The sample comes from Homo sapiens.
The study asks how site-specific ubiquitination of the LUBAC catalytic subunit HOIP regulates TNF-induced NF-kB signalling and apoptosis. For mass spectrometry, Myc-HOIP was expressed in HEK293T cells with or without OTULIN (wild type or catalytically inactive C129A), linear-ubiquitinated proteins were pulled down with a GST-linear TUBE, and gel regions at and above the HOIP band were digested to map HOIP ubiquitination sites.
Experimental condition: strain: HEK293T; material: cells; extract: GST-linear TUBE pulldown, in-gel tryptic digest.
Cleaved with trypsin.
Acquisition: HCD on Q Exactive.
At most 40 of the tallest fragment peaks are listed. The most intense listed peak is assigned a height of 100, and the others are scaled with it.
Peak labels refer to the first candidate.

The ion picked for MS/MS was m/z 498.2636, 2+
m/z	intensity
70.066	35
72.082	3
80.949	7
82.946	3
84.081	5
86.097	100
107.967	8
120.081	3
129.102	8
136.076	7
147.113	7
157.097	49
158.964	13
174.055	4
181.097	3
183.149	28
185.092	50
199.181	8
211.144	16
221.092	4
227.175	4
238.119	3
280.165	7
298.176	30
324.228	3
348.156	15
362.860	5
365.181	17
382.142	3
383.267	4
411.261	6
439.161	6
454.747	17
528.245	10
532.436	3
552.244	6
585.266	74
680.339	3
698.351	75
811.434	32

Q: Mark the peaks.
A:
70.066  immonium P
84.081  immonium K-NH3
86.097  immonium L/I
129.102  y1-H2O
136.076  immonium Y
147.113  y1
157.097  a2
183.149  internal PI-CO
185.092  b2
199.181  internal IL-CO
211.144  internal PI
221.092  internal GY
227.175  internal IL
280.165  b3-H2O
298.176  b3
324.228  internal PIL
348.156  y2-NH3
365.181  y2
382.142  internal YW(diox)
383.267  a4
411.261  b4
439.161  internal GYW(diox)
454.747  y7++
528.245  y3
552.244  internal LGYW(diox)
585.266  y4
698.351  y5
811.434  y6

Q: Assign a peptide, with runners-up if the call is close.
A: SPILGYW(diox)K
How sure: 90%

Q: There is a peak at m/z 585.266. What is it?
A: You are looking at y4 at m/z 585.266, which corresponds to the last 4 residues (GYWK), charge 1+.

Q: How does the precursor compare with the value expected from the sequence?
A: Against the calculated m/z of 498.2635, the error is +0.3 ppm.